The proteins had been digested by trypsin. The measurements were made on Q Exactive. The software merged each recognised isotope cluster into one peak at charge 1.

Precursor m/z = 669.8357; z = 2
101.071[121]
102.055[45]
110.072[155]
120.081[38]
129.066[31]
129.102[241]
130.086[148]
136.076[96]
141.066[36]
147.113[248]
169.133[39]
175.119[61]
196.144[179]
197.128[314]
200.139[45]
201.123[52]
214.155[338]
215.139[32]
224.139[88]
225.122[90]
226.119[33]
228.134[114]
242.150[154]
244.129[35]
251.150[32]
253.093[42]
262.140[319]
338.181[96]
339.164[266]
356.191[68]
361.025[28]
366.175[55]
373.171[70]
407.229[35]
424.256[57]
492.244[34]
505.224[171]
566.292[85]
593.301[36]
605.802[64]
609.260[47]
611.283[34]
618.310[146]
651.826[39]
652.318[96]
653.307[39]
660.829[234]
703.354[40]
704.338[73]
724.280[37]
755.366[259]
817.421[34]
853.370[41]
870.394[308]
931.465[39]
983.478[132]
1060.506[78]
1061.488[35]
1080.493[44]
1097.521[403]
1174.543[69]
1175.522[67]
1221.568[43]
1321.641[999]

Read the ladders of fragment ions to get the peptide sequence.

Precursor record: m/z 669.8357 | charge 2+ | neutral mass 1337.657 Da.

y ladder from the C-terminus, baseline water + proton = 19.018:
y1 147.113: +128.095 = K
y2 262.140: +115.027 = D
y4 505.224: +243.084 = possibly D + Q, or E + N, or G + W
y5 618.310: +113.086 = L/I
y6 755.366: +137.056 = H
y7 870.394: +115.028 = D
y8 983.478: +113.084 = L/I
y9 1097.521: +114.043 = N
The whole peptide (MH+) lies 241.14 above the last y ion, matching possibly L/I + Q

b fragments, read from the N-terminus, starting with one proton (1.007):
b2 242.150: +241.143 = possibly L/I + Q
b3 356.191: +114.041 = N

So far the sequence reads [241.143 Da]NLDHL[243.084 Da]DK, with masses in place of the unread parts. Each L may be isoleucine.

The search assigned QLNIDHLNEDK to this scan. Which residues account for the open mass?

241.143: QL, 241.143 by calculation
243.084: NE, 243.086 by calculation
Whole peptide: calculated 1337.658 Da, measured 1337.657.

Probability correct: 99%
Peak labels:
1097.521 → y9
214.155 → a2
262.140 → y2
870.394 → y7
339.164 → b3-NH3
755.366 → y6
147.113 → y1
129.102 → y1-H2O
660.829 → precursor-H2O(2+)
505.224 → y4
110.072 → Imm-H
242.150 → b2
130.086 → y1-NH3
618.310 → y5
983.478 → y8
101.071 → a1
228.134 → internal LN
338.181 → b3-H2O
225.122 → b2-NH3
224.139 → b2-H2O
566.292 → b5-H2O
1060.506 → b9-NH3
704.338 → b6-NH3
373.171 → y3-H2O
1174.543 → b10-H2O
356.191 → b3
1175.522 → b10-NH3
605.802 → y10(2+)
366.175 → internal IDH
200.139 → internal LN-CO
102.055 → Imm-E
1080.493 → y9-NH3
253.093 → internal DH
853.370 → y7-NH3
703.354 → b6-H2O
931.465 → b8-NH3
244.129 → y2-H2O
492.244 → y8(2+)
817.421 → b7-NH3
251.150 → internal HL